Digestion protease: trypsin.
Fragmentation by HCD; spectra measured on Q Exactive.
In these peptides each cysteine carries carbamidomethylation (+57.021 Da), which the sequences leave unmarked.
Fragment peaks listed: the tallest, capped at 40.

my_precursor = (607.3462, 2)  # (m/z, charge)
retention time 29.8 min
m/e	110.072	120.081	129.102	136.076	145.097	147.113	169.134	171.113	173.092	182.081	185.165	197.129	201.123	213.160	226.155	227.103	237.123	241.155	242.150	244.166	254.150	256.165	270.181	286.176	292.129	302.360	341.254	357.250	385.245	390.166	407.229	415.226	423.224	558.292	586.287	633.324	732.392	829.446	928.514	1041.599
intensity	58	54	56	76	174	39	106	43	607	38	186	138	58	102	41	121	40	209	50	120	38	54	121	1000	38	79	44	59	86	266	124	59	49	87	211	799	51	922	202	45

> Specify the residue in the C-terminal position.
That is lysine (K).

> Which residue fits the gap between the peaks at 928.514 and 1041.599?
The gap is 113.085, which matches leucine or isoleucine (L/I), residue mass 113.084.

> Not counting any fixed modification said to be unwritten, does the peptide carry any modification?
No modification to report.

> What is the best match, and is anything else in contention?
#1 TAIVPVPEYPK, probability 0.99

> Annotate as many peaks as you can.
129.102: y1-H2O, 136.076: imm. Y, 145.097: a2, 147.113: y1, 169.134: VP-CO internal, 173.092: b2, 185.165: IV-CO internal, 197.129: VP internal, 213.160: IV internal, 226.155: y2-H2O, 227.103: PE internal, 244.166: y2, 286.176: b3, 357.250: a4, 385.245: b4, 390.166: PEY internal, 407.229: y3, 415.226: y7++, 423.224: PVPE internal, 586.287: PVPEY internal, 633.324: y5, 732.392: y6, 829.446: y7, 928.514: y8, 1041.599: y9

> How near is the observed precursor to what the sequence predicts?
The error is +2.0 ppm, given a calculated m/z of 607.3450.

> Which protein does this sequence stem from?
Alpha-2-macroglobulin (NCTC12000_01797, A0A378K9B0), residues 434 to 444 (shared; other genes: 3).

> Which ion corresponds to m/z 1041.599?
m/z 1041.599 is identified as y9, representing the last 9 residues (IVPVPEYPK), charge 1+.

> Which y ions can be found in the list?
y1, y2, y3, y5, y6, y7, y8 and y9.